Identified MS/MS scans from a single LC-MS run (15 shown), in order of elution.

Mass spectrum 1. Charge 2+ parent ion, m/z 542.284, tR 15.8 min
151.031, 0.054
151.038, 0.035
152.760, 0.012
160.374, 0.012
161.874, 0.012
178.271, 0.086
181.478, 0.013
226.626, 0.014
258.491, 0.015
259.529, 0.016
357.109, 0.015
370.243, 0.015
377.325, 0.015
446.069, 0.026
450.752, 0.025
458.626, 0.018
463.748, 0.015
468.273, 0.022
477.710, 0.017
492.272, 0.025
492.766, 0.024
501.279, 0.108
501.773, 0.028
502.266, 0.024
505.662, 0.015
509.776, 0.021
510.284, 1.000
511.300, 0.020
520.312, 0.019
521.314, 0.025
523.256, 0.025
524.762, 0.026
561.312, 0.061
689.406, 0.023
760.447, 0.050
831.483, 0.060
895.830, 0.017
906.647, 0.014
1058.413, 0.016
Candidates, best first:
#1 RYLQKAASM(ox) - 0.90
Molecular formula: C46H78N14O14S
Share of listed intensity explained: 61%
Order not shown by the fragments: R1-Q4, S8-M9
Fragment assignments:
- y5, 523.256
- b4, 561.312
- b5, 689.406
- b6, 760.447
- b7, 831.483
- b8-H2O²⁺, 450.752
- precursor-CH4SO²⁺, 510.284

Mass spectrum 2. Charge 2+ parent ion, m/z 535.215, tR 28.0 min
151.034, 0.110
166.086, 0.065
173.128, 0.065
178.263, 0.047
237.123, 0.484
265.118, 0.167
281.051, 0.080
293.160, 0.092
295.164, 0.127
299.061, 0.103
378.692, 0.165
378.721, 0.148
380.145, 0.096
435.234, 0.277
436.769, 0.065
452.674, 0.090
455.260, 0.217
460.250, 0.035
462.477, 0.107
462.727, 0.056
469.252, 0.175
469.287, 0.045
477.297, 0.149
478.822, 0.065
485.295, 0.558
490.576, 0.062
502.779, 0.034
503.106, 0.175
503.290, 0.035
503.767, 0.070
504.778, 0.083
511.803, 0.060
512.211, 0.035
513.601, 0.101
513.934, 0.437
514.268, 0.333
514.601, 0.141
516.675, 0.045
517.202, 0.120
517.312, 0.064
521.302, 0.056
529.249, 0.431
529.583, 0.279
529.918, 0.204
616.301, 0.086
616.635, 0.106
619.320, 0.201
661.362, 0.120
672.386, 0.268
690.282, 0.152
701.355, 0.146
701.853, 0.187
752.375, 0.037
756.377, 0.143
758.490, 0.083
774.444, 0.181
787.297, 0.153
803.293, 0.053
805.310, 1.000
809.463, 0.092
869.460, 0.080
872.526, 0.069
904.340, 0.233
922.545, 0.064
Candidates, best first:
#1 TYDGNHDTF - 0.99
Molecular formula: C46H60N12O18
Share of listed intensity explained: 25%
Order not shown by the fragments: T1-Y2, G4-D7
Fragment assignments:
- y1, 166.086
- y6, 690.282
- y7, 805.310
- b2, 265.118
- b3, 380.145
- b7, 803.293
- b8, 904.340
- b8²⁺, 452.674
- y7-H2O, 787.297
- a2, 237.123

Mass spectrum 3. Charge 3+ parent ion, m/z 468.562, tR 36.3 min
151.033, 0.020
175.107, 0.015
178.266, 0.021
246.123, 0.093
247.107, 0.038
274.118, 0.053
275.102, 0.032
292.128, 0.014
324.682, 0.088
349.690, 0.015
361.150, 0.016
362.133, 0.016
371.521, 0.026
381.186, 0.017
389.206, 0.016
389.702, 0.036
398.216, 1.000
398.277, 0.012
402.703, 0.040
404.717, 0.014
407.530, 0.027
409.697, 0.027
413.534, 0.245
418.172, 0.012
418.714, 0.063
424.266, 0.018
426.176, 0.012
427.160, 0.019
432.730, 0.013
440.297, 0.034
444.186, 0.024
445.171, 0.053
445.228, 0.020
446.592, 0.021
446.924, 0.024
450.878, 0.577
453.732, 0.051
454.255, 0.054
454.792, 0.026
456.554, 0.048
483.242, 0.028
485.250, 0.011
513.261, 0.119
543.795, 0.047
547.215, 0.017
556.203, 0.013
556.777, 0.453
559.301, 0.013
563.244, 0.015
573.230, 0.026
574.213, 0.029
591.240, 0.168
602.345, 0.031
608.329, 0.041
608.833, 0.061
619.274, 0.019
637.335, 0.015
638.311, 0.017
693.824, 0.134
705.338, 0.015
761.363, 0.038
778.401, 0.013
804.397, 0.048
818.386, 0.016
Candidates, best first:
#1 QYSTEPGRYRF - 0.99
Molecular formula: C63H90N18O19
Share of listed intensity explained: 47%
Order not shown by the fragments: T4-E5, G7-R8, Y9-F11
Fragment assignments:
- y3, 485.250
- y5²⁺, 349.690
- y6²⁺, 398.216
- y8²⁺, 513.261
- y9²⁺, 556.777
- y9³⁺, 371.521
- y10²⁺, 638.311
- b2, 292.128
- y6-NH3, 778.401
- y6-NH3²⁺, 389.702
- y7-H2O²⁺, 453.732
- b2-H2O, 274.118
- b2-NH3, 275.102
- b3-H2O, 361.150
- b3-NH3, 362.133
- b5-H2O, 591.240

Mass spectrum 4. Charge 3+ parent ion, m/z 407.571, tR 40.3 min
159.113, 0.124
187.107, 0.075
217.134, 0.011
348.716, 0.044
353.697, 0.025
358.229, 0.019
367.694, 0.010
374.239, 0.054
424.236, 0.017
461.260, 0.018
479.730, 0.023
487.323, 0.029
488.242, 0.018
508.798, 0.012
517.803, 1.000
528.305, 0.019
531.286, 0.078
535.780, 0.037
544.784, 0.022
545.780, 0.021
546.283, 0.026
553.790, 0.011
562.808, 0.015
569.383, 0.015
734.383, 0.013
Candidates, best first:
#1 SVIRDYLVQK - 0.90
Molecular formula: C55H93N15O16
Share of listed intensity explained: 78%
Order not shown by the fragments: S1-V2, R4-Y6, V8-K10
Fragment assignments:
- y3, 374.239
- y4, 487.323
- y7²⁺, 461.260
- y8²⁺, 517.803
- b2, 187.107
- b6, 734.383
- b6²⁺, 367.694
- b7²⁺, 424.236
- y8-H2O²⁺, 508.798
- a2, 159.113

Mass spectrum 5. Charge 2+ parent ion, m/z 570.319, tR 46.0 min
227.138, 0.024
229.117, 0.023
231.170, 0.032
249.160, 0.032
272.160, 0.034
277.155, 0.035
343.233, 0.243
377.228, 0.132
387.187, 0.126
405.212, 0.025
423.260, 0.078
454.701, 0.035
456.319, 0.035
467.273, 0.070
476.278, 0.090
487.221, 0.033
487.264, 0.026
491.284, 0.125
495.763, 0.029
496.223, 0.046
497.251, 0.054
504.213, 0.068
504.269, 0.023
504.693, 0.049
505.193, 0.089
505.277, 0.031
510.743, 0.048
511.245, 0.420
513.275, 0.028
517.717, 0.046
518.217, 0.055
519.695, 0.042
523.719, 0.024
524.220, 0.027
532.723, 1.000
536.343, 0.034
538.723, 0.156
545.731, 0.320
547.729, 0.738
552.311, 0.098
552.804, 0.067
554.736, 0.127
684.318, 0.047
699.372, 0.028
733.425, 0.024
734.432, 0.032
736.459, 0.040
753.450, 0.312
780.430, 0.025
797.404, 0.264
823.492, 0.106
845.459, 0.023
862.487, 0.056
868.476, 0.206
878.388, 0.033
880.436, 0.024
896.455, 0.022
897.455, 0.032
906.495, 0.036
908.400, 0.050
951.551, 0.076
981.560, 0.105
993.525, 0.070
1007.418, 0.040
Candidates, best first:
#1 SAIDPEAIPVK - 0.99
Molecular formula: C51H86N12O17
Share of listed intensity explained: 26%
Order not shown by the fragments: S1-A2, P5-A7, P9-V10
Fragment assignments:
- y3, 343.233
- y4, 456.319
- y7, 753.450
- y7²⁺, 377.228
- y8, 868.476
- y9, 981.560
- y9²⁺, 491.284
- b3, 272.160
- b4, 387.187
- b7, 684.318
- b8, 797.404
- b10, 993.525

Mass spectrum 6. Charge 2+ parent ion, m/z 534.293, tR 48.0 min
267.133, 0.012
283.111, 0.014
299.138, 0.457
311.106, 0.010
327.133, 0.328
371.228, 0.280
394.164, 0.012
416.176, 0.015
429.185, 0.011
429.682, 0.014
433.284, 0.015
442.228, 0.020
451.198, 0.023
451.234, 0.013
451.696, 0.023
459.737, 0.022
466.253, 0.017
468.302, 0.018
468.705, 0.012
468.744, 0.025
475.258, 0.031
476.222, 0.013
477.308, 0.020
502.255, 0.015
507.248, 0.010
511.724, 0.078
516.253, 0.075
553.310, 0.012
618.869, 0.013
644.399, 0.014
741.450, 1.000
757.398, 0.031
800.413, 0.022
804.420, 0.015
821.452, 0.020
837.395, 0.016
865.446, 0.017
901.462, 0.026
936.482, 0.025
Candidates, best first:
#1 YYPAKIEAI - 0.99
Molecular formula: C52H78N10O14
Share of listed intensity explained: 78%
Order not shown by the fragments: A4-E7
Fragment assignments:
- y6, 644.399
- y7, 741.450
- y7²⁺, 371.228
- b2, 327.133
- b7, 865.446
- b8, 936.482
- b8²⁺, 468.744
- b8-H2O²⁺, 459.737
- a2, 299.138

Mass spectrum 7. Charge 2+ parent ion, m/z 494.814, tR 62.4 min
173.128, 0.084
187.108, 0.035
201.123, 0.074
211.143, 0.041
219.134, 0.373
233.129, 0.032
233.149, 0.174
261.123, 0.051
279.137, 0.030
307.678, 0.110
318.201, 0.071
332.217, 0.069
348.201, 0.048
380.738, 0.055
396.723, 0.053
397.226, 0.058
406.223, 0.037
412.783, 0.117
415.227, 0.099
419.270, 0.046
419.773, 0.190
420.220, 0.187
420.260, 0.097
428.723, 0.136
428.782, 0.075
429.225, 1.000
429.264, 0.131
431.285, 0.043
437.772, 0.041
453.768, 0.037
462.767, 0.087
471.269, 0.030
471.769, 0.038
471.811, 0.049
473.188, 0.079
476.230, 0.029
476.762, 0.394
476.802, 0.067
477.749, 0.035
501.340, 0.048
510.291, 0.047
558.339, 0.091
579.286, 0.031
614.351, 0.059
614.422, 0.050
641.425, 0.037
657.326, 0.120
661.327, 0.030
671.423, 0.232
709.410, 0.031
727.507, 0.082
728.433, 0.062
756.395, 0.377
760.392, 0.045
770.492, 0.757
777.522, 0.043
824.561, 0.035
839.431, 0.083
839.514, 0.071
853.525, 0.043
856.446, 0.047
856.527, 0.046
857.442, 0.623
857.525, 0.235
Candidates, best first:
#1 LPHPIIVSI - 0.99
Molecular formula: C48H81N11O11
Share of listed intensity explained: 30%
Order not shown by the fragments: L1-P2, P4-I5
Fragment assignments:
- y2, 219.134
- y3, 318.201
- y4, 431.285
- y6, 641.425
- b2, 211.143
- b3, 348.201
- b5, 558.339
- b6, 671.423
- b7, 770.492
- b8, 857.525
- b8²⁺, 429.264
- y2-H2O, 201.123
- y7-H2O²⁺, 380.738
- b8-H2O, 839.514
- b8-H2O²⁺, 420.260
Further peaks fit a co-eluting peptide: LPVEAM(ox)VTI [z=2] - y2 233.149, y3 332.217, b5 510.291, b6 657.326, b7 756.395, b8 857.442

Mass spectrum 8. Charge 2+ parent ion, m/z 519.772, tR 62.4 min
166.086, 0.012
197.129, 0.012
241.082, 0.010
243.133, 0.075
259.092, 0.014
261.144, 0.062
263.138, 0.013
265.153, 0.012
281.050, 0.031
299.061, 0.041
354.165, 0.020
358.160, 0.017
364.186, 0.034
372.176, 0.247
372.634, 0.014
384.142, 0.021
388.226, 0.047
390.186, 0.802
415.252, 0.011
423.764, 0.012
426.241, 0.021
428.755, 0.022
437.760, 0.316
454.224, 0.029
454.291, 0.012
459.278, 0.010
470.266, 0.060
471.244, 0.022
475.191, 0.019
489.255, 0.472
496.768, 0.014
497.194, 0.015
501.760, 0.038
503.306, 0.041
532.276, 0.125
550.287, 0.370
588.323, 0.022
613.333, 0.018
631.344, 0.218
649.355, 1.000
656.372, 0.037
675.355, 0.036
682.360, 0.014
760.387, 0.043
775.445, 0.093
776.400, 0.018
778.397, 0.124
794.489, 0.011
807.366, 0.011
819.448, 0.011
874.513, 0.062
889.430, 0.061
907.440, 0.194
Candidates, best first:
#1 VYTSVVEEL - 0.99
Molecular formula: C47H75N9O17
Share of listed intensity explained: 79%
Order not shown by the fragments: V1-Y2
Fragment assignments:
- y2, 261.144
- y3, 390.186
- y4, 489.255
- y5, 588.323
- y6, 675.355
- y7, 776.400
- b2, 263.138
- b3, 364.186
- b5, 550.287
- b6, 649.355
- b7, 778.397
- b8, 907.440
- y2-H2O, 243.133
- y3-H2O, 372.176
- y4-H2O, 471.244
- b5-H2O, 532.276
- b6-H2O, 631.344
- b7-H2O, 760.387
- b8-H2O, 889.430
- int EE-H2O, 241.082
- int EE, 259.092
- int VEE, 358.160

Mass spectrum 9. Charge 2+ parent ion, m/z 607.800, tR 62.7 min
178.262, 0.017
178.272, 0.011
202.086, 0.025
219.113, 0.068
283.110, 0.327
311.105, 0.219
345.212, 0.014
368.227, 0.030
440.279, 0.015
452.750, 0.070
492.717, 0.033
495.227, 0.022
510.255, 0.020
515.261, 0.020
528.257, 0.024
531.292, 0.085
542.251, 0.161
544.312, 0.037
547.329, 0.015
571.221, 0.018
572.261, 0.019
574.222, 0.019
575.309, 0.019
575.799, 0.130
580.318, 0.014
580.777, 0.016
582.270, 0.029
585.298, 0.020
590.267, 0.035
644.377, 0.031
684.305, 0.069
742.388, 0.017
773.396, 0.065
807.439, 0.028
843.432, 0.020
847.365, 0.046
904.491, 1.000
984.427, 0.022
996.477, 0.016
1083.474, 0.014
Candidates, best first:
#1 M(ox)YPYIYHVL - 0.99
Molecular formula: C60H83N11O14S
Share of listed intensity explained: 82%
Order not shown by the fragments: M1-Y2
Fragment assignments:
- y3, 368.227
- y4, 531.292
- y5, 644.377
- y6, 807.439
- y7, 904.491
- y7²⁺, 452.750
- b2, 311.105
- b4, 571.221
- b5, 684.305
- b6, 847.365
- b7, 984.427
- b7²⁺, 492.717
- b8²⁺, 542.251
- a2, 283.110
- precursor-CH4SO²⁺, 575.799
- int PYIYHV, 773.396

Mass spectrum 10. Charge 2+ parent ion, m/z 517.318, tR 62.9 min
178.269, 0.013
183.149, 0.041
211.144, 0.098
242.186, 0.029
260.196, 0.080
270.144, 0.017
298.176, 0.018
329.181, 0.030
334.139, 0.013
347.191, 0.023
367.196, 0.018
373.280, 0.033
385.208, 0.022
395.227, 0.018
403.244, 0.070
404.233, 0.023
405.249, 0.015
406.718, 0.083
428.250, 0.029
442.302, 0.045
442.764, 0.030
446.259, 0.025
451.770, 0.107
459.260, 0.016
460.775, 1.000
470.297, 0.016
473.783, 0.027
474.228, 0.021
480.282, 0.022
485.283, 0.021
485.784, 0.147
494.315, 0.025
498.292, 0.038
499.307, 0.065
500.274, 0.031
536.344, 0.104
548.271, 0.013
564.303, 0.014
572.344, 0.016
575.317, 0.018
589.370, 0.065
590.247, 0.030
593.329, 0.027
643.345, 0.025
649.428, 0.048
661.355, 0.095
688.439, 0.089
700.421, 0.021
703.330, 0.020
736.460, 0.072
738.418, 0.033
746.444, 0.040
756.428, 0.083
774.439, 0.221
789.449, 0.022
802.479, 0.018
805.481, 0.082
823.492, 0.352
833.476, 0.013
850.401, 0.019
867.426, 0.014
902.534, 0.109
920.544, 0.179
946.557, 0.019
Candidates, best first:
#1 LPSSLYLKI - 0.99
Molecular formula: C50H84N10O13
Share of listed intensity explained: 73%
Order not shown by the fragments: none
Fragment assignments:
- y2, 260.196
- y3, 373.280
- y4, 536.344
- y5, 649.428
- y6, 736.460
- y7, 823.492
- y8, 920.544
- y8²⁺, 460.775
- b2, 211.144
- b3, 298.176
- b4, 385.208
- b5, 498.292
- b6, 661.355
- b7, 774.439
- b8, 902.534
- b8²⁺, 451.770
- y2-H2O, 242.186
- y7-H2O, 805.481
- y7-H2O²⁺, 403.244
- b4-H2O, 367.196
- b5-H2O, 480.282
- b6-H2O, 643.345
- b7-H2O, 756.428
- b8-H2O²⁺, 442.764
- a2, 183.149
- a5, 470.297
- a7, 746.444
- int YLK, 405.249
- int PSSLY, 548.271
Further peaks fit a co-eluting peptide: KSLLFVNTL [z=2] - y3 347.191, b4 442.302, y4 446.259, b5 589.370, y5 593.329, b6 688.439, b7 802.479

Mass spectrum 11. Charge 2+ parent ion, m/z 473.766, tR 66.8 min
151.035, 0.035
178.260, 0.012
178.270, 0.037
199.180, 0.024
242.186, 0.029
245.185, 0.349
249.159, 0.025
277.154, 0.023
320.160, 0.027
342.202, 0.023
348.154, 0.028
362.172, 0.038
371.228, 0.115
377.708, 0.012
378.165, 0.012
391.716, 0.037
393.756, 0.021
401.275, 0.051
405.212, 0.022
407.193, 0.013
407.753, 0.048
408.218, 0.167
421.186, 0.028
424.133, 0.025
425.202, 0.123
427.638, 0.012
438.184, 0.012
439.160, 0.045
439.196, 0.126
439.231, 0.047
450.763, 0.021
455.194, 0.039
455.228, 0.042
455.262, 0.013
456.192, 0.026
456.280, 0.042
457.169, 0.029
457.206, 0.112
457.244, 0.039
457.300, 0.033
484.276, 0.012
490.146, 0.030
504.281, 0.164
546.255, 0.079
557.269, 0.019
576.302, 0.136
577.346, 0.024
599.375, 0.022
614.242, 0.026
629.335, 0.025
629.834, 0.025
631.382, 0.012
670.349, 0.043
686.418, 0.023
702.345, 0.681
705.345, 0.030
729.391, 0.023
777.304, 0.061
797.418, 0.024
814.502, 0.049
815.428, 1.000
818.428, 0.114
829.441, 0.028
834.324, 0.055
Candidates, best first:
#1 YPSPTGVLI - 0.95
Molecular formula: C45H71N9O13
Share of listed intensity explained: 51%
Order not shown by the fragments: Y1-S3, P4-T5, G6-V7
Fragment assignments:
- y2, 245.185
- y4, 401.275
- y6, 599.375
- b3, 348.154
- b5, 546.255
- b7, 702.345
- b8, 815.428
- b8-H2O, 797.418
- a3, 320.160
- int TGVL, 371.228

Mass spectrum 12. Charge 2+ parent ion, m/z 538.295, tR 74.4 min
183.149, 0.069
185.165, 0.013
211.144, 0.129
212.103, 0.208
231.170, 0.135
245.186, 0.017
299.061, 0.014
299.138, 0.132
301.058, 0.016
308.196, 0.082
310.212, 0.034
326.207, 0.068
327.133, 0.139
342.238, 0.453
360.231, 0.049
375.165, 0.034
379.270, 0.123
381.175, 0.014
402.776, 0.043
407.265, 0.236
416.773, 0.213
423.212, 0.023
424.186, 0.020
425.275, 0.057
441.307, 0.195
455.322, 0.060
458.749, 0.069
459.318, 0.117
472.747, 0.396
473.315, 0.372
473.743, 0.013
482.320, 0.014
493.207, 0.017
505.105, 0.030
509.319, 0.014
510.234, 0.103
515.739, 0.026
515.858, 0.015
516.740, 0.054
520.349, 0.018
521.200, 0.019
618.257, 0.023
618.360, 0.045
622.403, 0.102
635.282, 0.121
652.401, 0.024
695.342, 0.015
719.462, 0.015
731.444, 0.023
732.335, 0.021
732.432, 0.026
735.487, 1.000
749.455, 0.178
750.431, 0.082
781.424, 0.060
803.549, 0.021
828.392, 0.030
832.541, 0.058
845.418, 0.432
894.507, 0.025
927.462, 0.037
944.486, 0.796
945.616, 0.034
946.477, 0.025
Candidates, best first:
#1 YYPNPPLVL - 0.99
Molecular formula: C54H78N10O13
Share of listed intensity explained: 39%
Order not shown by the fragments: N4-P5
Fragment assignments:
- y2, 231.170
- y4, 441.307
- y6, 652.401
- y7, 749.455
- b2, 327.133
- b3, 424.186
- b5, 635.282
- b6, 732.335
- b7, 845.418
- b8, 944.486
- y7-NH3, 732.432
- b4-NH3, 521.200
- b5-NH3, 618.257
- b7-NH3, 828.392
- b8-NH3, 927.462
- a2, 299.138
- int PPL, 308.196
- int PLV, 310.212
- int YPN, 375.165
- int PPLV, 407.265
- int PNPPLV, 618.360
Further peaks fit a co-eluting peptide: IPRAALLPLL [z=2] - b2 211.144, y2 245.186, y3 342.238, y4 455.322, b5 509.319, b6 622.403, b7 735.487, b8 832.541

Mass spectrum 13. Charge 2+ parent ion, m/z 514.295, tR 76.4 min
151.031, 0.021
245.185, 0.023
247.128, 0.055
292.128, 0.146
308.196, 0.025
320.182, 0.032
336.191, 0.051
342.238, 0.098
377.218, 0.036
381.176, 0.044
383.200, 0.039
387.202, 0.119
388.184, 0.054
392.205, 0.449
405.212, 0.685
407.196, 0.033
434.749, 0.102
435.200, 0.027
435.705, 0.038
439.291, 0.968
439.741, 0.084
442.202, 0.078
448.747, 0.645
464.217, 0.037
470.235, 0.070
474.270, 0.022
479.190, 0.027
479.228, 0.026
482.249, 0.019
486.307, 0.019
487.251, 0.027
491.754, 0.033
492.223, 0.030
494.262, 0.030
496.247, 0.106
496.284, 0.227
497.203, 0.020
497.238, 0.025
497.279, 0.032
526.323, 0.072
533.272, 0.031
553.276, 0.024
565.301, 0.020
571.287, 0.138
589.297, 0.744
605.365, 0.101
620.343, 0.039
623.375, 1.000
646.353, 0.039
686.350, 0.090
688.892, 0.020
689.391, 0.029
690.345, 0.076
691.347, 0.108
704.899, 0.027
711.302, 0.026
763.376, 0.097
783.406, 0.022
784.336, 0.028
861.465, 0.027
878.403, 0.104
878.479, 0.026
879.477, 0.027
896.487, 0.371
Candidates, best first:
#1 QYLPSPPLL - 0.99
Molecular formula: C50H78N10O13
Share of listed intensity explained: 60%
Order not shown by the fragments: Q1-Y2
Fragment assignments:
- y2, 245.185
- y3, 342.238
- y4, 439.291
- y5, 526.323
- y6, 623.375
- b2, 292.128
- b3, 405.212
- b5, 589.297
- b6, 686.350
- b7, 783.406
- b8, 896.487
- y6-H2O, 605.365
- b3-H2O, 387.202
- b3-NH3, 388.184
- b5-H2O, 571.287
- b8-H2O, 878.479
- a3, 377.218
- int PPL, 308.196
- b8-H2O M+1, 879.477

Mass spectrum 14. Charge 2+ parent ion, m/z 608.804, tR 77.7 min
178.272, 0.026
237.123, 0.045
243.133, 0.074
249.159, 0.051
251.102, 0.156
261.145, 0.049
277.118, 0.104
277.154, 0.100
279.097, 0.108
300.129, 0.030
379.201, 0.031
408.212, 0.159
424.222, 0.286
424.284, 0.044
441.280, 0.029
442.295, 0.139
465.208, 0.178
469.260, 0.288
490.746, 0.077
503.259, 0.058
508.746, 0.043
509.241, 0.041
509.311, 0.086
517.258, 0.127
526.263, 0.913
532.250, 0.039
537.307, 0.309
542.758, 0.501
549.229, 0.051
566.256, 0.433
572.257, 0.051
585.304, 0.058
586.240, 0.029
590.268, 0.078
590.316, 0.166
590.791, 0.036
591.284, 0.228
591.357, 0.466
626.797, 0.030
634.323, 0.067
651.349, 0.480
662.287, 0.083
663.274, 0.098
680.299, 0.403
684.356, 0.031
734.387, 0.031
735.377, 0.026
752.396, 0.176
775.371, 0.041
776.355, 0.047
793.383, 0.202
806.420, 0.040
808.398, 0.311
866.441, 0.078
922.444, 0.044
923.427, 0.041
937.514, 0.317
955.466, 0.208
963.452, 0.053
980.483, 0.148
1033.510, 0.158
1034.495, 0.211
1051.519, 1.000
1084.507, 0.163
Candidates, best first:
#1 IYFLNTNNAF - 0.99
Molecular formula: C58H81N13O16
Share of listed intensity explained: 49%
Order not shown by the fragments: I1-Y2
Fragment assignments:
- y2, 237.123
- y4, 465.208
- y5, 566.256
- y6, 680.299
- y7, 793.383
- b2, 277.154
- b3, 424.222
- b4, 537.307
- b5, 651.349
- b6, 752.396
- b7, 866.441
- b8, 980.483
- b9, 1051.519
- y5-NH3, 549.229
- y6-H2O, 662.287
- y6-NH3, 663.274
- y7-H2O, 775.371
- y7-NH3, 776.355
- y8-H2O, 922.444
- y8-NH3, 923.427
- b5-NH3, 634.323
- b6-H2O, 734.387
- b6-NH3, 735.377
- b8-NH3, 963.452
- b9-H2O, 1033.510
- b9-NH3, 1034.495
- a2, 249.159
- a4, 509.311
- int NNA, 300.129
Further peaks fit a co-eluting peptide: DYPRYLFEI [z=2] - y2 261.145, b2 279.097, y3 408.212, b4 532.250, y5 684.356, b6 808.398, y7 937.514, b7 955.466, b8 1084.507

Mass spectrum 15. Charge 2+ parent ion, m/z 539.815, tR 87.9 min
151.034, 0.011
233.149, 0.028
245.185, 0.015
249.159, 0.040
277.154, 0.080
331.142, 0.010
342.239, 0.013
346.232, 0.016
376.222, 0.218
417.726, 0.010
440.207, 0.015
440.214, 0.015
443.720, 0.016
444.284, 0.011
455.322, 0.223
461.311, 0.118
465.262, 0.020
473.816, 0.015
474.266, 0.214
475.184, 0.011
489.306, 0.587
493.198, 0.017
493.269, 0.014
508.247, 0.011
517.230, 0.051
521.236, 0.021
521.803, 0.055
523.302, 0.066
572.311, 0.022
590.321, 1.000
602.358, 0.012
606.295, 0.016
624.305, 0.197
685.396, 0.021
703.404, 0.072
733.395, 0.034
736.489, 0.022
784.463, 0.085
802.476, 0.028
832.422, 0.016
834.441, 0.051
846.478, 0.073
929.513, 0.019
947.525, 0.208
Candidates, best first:
#1 IYVLPM(ox)LTI - 0.99
Molecular formula: C52H87N9O13S
Share of listed intensity explained: 70%
Order not shown by the fragments: I1-Y2
Fragment assignments:
- y2, 233.149
- y3, 346.232
- y4, 493.269
- y5, 590.321
- y6, 703.404
- y7, 802.476
- b2, 277.154
- b3, 376.222
- b4, 489.306
- b6, 733.395
- b7, 846.478
- b8, 947.525
- y5-H2O, 572.311
- y6-H2O, 685.396
- y7-H2O, 784.463
- b8-H2O, 929.513
- a2, 249.159
- a4, 461.311

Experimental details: The analysed material came from Homo sapiens. Recorded for this sample: extract: HLA ligand immunoaffinity purification; method: Orbitrap Fusion Lumos DDA. Undigested sample; no protease applied. How were the ions fragmented? By CID.